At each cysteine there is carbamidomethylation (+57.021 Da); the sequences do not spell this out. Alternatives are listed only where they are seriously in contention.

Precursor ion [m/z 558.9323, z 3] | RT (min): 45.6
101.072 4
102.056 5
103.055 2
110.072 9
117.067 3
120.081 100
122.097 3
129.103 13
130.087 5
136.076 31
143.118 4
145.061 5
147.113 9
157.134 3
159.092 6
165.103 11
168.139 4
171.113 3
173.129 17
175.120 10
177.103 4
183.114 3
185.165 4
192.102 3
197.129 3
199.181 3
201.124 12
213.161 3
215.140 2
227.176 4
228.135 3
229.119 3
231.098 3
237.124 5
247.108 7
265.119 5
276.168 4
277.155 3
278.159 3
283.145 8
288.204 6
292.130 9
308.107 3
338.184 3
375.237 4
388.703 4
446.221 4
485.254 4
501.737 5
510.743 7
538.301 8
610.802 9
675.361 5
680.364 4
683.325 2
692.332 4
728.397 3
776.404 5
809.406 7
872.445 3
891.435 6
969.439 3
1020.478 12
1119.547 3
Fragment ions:
immonium F	120.081
immonium Y	136.076
internal-TV-CO	173.129
y8	1020.478
internal-TV	201.124
y1	175.120
immonium H	110.072
y10(2+)	610.802
b3	292.130
y4	538.301
internal-YT-H2O	247.108
y8(2+)	510.743
y7	891.435
y6	776.404
immonium E	102.056
y8-H2O(2+)	501.737
y5	675.361
b2	145.061
internal-YT-CO	237.124
internal-YT	265.119
y3	375.237
y11(2+)	692.332
y7(2+)	446.221
y6(2+)	388.703
y2	276.168
y5(2+)	338.184
internal-VE	229.119
a2	117.067
y9	1119.547
internal-TV-H2O	183.114
y11-H2O(2+)	683.325
Assignment: SGFYTVEDTHYVTR, 0.99
Mods: none
Precursor error: +3.9 ppm
Share of listed intensity explained: 68%
Cleavages seen: 12 of 13
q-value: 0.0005
Protein's organism: Homo sapiens

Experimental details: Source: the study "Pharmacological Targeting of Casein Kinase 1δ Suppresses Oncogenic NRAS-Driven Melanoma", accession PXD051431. The sample under study is from Homo sapiens. The study asks how oncogenic NRAS Q61 mutants are stabilised in melanoma and identifies CK1δ and the deubiquitinase USP46 as regulators. Tandem affinity purification coupled to mass spectrometry was used to find interactors of FLAG-S-tagged NRAS Q61R and USP46, compared with an empty vector control, in melanoma cells. The sample: strain: SK-MEL-103; material: cells; treatment: bait: FLAG-S-NRAS Q61R; extract: tandem affinity purification (anti-FLAG then S-protein). Protease for the digest: trypsin. Setup: Q Exactive, HCD.